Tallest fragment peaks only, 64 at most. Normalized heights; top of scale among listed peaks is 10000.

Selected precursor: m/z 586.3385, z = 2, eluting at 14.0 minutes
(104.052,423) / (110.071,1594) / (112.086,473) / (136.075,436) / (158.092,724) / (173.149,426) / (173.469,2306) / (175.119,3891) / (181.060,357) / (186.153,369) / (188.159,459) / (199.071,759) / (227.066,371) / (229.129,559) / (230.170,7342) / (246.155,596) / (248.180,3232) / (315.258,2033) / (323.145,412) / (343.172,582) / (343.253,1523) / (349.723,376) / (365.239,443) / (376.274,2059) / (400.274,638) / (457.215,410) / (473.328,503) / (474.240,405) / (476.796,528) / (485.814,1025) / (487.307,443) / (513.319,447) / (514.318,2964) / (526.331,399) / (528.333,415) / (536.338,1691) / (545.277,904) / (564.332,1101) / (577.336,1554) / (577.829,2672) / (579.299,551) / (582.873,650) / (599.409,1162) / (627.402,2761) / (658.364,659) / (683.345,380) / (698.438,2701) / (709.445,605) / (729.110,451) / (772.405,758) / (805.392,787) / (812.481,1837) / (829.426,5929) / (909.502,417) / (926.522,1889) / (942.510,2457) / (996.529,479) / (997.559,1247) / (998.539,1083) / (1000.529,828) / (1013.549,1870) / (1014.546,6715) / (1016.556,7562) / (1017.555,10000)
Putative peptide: (tmt)-IGNIANNAR - firm, 99%
Modified residues: a TMT 6/10/11-plex tag on the N-terminus | Molecular formula: C46[13C]4H87N16[15N]O15 | Theoretical neutral mass: 1170.6672 Da | Cleavages seen: 8 of 8 | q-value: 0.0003 | From protein: P-type Ca(2+) transporter (CTHT_0056630, G0SCB5) | Species: Chaetomium thermophilum | Measured neutral mass: 1170.662 Da | Stretches of unproven order: none
Annotated peaks:
230.170 → whole tag
829.426 → y8
175.119 → y1
514.318 → b3
627.402 → b4
698.438 → b5
577.829 → p-NH3(2+)
315.258 → a1
926.522 → b7
812.481 → b6
577.336 → p-H2O(2+)
343.253 → b1
997.559 → b8
599.409 → a4
545.277 → y5
772.405 → y7
158.092 → y1-NH3
658.364 → y6
400.274 → b2
246.155 → y2
343.172 → y3-NH3
229.129 → y2-NH3
112.086 → imm R-NH3
909.502 → b7-NH3
457.215 → y4-NH3
474.240 → y4

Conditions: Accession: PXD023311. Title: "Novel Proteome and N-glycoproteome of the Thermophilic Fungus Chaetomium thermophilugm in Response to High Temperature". Sample organism: Thermochaetoides thermophila. Sample conditions: strain: CGMCC 3.17990; material: mycelium; medium: CCM medium; time: 3 days growth; temperature: 30, 50 and 55 °C mixed in one TMT set; fraction: 6. Cleaved with trypsin. Recorded with HCD fragmentation (instrument: Q Exactive Plus).